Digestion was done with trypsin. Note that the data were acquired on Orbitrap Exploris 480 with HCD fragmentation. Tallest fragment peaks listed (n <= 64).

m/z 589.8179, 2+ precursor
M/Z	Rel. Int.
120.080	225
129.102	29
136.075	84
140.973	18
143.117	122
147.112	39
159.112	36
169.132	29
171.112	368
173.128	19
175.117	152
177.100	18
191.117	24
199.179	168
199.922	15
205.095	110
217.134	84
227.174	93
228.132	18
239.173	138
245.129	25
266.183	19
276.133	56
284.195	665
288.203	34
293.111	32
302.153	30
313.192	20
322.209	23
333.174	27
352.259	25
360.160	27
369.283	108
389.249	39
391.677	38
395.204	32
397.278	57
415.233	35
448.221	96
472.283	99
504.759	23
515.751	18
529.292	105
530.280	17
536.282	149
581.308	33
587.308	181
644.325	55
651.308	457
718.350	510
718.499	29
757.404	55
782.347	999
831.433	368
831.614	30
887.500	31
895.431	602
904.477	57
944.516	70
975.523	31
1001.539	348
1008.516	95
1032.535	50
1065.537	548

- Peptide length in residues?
  The peptide is 10 residues long.

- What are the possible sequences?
    IGLLMDM(+15.99)TLR - near certain, 99%

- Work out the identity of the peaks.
  * 175.117 = y1
* 288.203 = y2
* 389.249 = y3
* 536.282 = y4
* 651.308 = y5
* 782.347 = y6
* 391.677 = y6++
* 895.431 = y7
* 448.221 = y7++
* 1008.516 = y8
* 504.759 = y8++
* 1065.537 = y9
* 171.112 = b2
* 284.195 = b3
* 397.278 = b4
* 472.283 = y4-CH4SO
* 587.308 = y5-CH4SO
* 718.350 = y6-CH4SO
* 831.433 = y7-CH4SO
* 944.516 = y8-CH4SO
* 1001.539 = y9-CH4SO
* 266.183 = b3-H2O
* 143.117 = a2
* 369.283 = a4
* 199.179 = internal LL-CO
* 217.134 = internal LM-CO
* 227.174 = internal LL
* 245.129 = internal LM
* 415.233 = internal GLLM

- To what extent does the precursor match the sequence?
  Calc. m/z 589.8172, error +1.1 ppm.

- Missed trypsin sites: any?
  Zero missed sites.

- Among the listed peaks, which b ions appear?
  b2, b3 and b4.